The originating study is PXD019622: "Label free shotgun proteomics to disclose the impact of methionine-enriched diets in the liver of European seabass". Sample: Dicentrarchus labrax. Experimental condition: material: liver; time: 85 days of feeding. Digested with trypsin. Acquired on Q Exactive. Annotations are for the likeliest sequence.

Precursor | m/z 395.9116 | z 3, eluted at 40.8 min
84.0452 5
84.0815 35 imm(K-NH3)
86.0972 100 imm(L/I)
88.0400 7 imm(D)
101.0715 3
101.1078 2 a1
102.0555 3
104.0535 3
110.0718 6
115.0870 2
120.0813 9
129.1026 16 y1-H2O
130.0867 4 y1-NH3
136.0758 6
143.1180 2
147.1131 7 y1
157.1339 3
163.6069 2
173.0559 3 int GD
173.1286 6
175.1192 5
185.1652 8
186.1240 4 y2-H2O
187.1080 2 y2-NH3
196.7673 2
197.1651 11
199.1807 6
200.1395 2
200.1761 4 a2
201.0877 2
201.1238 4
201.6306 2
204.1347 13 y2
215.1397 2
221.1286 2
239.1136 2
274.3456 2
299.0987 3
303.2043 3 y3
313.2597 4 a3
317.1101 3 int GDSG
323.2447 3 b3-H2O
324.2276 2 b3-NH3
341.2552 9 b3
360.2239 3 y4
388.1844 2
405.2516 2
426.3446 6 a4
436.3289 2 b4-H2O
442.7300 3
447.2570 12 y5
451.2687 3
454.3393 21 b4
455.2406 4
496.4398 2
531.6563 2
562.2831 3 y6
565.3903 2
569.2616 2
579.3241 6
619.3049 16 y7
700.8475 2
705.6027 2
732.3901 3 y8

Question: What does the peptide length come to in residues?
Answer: It has 12 residues.

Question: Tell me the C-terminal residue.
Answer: K (lysine).

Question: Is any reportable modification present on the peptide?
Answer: No, there is none to report.

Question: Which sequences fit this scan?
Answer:
1. KVIILGDSGVGK (0.99)